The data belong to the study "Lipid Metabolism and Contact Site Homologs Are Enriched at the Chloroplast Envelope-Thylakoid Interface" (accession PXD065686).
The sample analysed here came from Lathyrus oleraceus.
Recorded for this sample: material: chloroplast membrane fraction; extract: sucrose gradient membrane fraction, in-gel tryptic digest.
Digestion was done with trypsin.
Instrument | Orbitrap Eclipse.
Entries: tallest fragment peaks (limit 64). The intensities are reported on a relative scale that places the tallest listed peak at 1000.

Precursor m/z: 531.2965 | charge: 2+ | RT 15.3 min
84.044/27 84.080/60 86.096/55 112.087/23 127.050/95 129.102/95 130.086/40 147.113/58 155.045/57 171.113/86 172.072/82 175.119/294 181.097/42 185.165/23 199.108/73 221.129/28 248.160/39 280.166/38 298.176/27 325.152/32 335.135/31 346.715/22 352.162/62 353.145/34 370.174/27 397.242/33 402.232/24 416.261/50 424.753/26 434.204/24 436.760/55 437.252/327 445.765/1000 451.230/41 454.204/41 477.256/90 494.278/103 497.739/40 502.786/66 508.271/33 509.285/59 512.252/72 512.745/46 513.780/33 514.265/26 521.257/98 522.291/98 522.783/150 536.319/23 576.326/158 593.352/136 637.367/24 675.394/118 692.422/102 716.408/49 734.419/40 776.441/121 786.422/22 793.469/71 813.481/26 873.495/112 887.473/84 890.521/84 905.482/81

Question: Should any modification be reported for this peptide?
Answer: No.

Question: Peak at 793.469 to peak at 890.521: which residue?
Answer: Subtraction gives 97.052, which matches the residue mass of proline (P) (97.053).

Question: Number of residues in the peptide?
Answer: The peptide is 9 residues long.

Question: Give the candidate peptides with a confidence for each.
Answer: GNPTVVYRR - 0.99

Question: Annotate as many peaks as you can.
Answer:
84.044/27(?) 84.080/60(?) 86.096/55(?) 112.087/23(imm(R-NH3)) 127.050/95(?) 129.102/95(?) 130.086/40(?) 147.113/58(?) 155.045/57(b2-NH3) 171.113/86(int PT-CO) 172.072/82(b2) 175.119/294(y1) 181.097/42(int PT-H2O) 185.165/23(?) 199.108/73(int PT) 221.129/28(?) 248.160/39(?) 280.166/38(int PTV-H2O) 298.176/27(int PTV) 325.152/32(?) 335.135/31(?) 346.715/22(y5++) 352.162/62(b4-H2O) 353.145/34(b4-NH3) 370.174/27(b4) 397.242/33(y6++) 402.232/24(?) 416.261/50(?) 424.753/26(?) 434.204/24(?) 436.760/55(y7-H2O++) 437.252/327(y7-NH3++) 445.765/1000(y7++) 451.230/41(b5-H2O) 454.204/41(?) 477.256/90(y3-NH3) 494.278/103(y3) 497.739/40(?) 502.786/66(y8++) 508.271/33(?) 509.285/59(?) 512.252/72(?) 512.745/46(?) 513.780/33(?) 514.265/26(?) 521.257/98(?) 522.291/98(precursor-H2O++) 522.783/150(precursor-NH3++) 536.319/23(?) 576.326/158(y4-NH3) 593.352/136(y4) 637.367/24(?) 675.394/118(y5-NH3) 692.422/102(y5) 716.408/49(int PTVVYR) 734.419/40(?) 776.441/121(y6-NH3) 786.422/22(?) 793.469/71(y6) 813.481/26(?) 873.495/112(y7-NH3) 887.473/84(b8) 890.521/84(y7) 905.482/81(?)